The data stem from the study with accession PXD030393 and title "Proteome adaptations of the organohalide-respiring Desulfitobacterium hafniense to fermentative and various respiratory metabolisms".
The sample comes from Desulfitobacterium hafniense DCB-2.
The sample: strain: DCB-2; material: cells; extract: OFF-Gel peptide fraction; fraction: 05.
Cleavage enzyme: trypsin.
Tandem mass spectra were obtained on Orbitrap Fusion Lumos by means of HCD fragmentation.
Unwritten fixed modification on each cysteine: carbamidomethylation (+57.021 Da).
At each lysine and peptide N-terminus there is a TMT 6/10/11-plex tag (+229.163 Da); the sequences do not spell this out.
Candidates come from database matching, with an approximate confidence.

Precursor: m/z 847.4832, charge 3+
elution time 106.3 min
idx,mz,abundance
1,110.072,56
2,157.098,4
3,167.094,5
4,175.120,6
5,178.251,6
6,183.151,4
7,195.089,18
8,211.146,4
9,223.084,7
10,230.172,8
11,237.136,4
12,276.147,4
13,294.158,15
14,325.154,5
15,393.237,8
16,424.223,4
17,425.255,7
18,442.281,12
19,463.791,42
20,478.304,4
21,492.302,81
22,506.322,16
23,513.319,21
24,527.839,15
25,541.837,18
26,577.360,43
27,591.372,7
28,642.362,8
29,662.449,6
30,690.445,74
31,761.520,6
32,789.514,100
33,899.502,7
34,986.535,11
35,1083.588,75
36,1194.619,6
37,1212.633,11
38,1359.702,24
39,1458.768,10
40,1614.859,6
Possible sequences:
* YLAIVHGVVFEPSGTVEAPIGR, 0.99
Elemental formula: C115[13C]4H187N28[15N]O32
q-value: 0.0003
Source protein: Pseudouridine synthase (Dhaf_4022, B8FT16)
Residues: 197-218
Precursor neutral mass: 2539.428 Da
Order not shown by the fragments: G14-V16, P19-G21
Fragment ions: 789.514 b5, 492.302 b7 2+, 1083.588 y11, 690.445 b4, 110.072 immonium H, 577.360 b3, 463.791 b6 2+, 1359.702 y13, 513.319 y5, 195.089 internal-HG, 541.837 b8 2+, 506.322 b2, 294.158 internal-VHG, 442.281 y4, 1212.633 y12, 986.535 y10, 1458.768 y14, 393.237 b1, 230.172 whole tag, 642.362 y6, 899.502 y9, 591.372 b9 2+, 425.255 y4-NH3, 761.520 a5, 662.449 a4, 175.120 y1, 1194.619 y12-H2O, 1614.859 y16, 167.094 internal-HG-CO, 183.151 internal-PI-CO, 237.136 internal-VH, 211.146 internal-PI, 157.098 internal-GV